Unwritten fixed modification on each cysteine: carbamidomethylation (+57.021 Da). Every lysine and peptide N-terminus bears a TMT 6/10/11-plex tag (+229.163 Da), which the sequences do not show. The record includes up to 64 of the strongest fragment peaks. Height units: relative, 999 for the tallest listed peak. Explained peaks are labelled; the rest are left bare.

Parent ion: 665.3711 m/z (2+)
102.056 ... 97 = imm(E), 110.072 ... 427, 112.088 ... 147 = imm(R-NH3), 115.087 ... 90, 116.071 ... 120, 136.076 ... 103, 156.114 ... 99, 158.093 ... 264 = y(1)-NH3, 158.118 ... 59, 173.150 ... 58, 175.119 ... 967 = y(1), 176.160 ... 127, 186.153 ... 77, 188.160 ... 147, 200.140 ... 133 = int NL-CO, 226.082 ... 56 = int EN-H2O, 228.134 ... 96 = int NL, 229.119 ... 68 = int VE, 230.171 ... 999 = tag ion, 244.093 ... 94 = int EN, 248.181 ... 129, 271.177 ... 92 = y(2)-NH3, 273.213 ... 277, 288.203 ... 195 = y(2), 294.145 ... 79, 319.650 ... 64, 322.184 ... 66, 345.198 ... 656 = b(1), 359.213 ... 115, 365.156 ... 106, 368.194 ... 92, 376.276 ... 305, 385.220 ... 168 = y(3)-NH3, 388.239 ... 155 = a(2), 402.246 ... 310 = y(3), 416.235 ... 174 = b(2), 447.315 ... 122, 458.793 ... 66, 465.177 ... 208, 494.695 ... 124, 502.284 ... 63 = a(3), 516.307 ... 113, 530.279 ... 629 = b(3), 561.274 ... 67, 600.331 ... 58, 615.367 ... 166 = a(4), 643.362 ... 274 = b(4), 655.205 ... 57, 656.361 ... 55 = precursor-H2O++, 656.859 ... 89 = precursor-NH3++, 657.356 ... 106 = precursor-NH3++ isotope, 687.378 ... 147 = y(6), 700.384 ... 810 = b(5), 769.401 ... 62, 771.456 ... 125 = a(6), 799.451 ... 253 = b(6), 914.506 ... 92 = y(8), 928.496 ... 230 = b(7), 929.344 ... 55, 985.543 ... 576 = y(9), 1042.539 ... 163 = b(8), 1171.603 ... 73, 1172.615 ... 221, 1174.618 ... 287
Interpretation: DANLGVENLR (firm)
Calculated mass: 1328.7251 Da
Error: +1.9 ppm
Cleavages seen: 9 of 9
Neutral mass: 1328.728 Da
Order not fixed by the main ion series: none

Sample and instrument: Biological source: Mus musculus. Conditions of this sample: strain: C57BL/6 background; material: tibialis anterior muscle; health: mixed: healthy and Duchenne muscular dystrophy models; multiplexed genotypes: wild type, mdx, mdx52 (3 mice each); fraction: IEF fraction 32. Digestion of the proteins employed trypsin. Spectra were recorded on Q Exactive using HCD fragmentation.